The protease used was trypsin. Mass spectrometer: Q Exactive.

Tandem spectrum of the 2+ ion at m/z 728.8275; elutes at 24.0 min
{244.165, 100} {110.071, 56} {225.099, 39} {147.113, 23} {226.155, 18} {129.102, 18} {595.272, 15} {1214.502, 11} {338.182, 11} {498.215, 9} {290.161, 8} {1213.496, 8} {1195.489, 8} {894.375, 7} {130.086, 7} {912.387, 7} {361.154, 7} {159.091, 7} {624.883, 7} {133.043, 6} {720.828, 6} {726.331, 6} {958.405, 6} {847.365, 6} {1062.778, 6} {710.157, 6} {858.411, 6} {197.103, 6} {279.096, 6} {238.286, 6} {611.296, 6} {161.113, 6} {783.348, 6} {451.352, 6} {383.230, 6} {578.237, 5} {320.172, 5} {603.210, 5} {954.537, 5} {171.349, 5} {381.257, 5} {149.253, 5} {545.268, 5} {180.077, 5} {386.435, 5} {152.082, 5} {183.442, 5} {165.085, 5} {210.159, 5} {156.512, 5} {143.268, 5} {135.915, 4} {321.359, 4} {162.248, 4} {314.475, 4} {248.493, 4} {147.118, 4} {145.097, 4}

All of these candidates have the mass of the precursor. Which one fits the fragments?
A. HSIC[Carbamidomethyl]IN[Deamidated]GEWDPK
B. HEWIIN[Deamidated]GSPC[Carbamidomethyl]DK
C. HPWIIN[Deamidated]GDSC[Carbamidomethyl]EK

Which one? A, HSIC[Carbamidomethyl]IN[Deamidated]GEWDPK. Matching the b and y ions to the spectrum gives 11 for A, 1 for B and 1 for C.

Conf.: 98%
Annotated peaks: 244.165 y2, 110.071 imm(H), 225.099 b2, 147.113 y1, 226.155 y2-18, 129.102 y1-18, 1214.502 b10 13C, 338.182 b3, 498.215 b4, 1213.496 b10, 1195.489 b10-18, 894.375 b8-18, 130.086 y1-17, 912.387 b8, 361.154 int SIC[Carbamidomethyl], 159.091 imm(W), 133.043 imm(C(cam)), 726.331 b6, 197.103 a2, 611.296 b5, 783.348 b7, 320.172 b3-18, 545.268 y4